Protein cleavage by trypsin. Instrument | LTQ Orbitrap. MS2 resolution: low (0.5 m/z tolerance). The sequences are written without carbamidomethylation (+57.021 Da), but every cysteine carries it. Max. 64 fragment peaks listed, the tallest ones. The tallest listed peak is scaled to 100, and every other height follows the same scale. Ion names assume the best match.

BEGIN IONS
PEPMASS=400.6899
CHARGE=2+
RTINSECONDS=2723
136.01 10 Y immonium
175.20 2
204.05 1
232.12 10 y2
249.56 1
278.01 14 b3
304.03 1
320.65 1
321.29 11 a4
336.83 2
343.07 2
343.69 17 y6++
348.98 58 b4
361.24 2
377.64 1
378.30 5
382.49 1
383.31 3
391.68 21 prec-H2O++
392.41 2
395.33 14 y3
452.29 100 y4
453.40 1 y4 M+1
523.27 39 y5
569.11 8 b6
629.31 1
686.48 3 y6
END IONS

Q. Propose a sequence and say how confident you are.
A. GGYAGYGR (high, 99%)

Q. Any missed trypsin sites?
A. No missed cleavages.

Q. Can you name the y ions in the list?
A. y2, y3, y4, y5 and y6.